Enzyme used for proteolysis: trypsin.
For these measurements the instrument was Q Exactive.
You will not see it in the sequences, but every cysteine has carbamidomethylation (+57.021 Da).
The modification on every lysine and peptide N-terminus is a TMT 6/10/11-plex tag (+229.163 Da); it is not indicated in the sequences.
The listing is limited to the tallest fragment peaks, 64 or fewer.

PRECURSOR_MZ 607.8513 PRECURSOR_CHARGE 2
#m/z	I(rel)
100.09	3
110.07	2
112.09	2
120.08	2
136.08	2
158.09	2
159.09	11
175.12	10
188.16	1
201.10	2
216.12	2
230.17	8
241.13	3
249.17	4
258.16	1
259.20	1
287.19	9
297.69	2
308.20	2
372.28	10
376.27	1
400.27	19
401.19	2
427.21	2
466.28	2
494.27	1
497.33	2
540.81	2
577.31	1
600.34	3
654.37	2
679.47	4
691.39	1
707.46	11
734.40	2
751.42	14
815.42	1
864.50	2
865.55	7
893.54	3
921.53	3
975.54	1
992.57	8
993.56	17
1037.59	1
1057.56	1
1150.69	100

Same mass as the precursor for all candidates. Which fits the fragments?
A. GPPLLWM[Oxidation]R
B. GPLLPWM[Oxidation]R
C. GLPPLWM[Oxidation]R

Option: C; peptide: GLPPLWM[Oxidation]R. b and y ions matched in the spectrum: 5 for A, 5 for B and 7 for C.

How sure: secure
Peak annotations: [(112.09, "imm(R-NH3)"), (158.09, "y1-NH3"), (159.09, "imm(W)"), (175.12, "y1"), (230.17, "cleaved tag"), (258.16, "y2-CH4SO"), (259.20, "a1"), (287.19, "b1"), (308.20, "int. LPP"), (372.28, "a2"), (400.27, "b2"), (494.27, "int. PPLW"), (497.33, "b3"), (654.37, "y5-CH4SO"), (679.47, "a5"), (707.46, "b5"), (751.42, "y6-CH4SO"), (815.42, "y6"), (864.50, "y7-CH4SO"), (865.55, "a6"), (893.54, "b6")]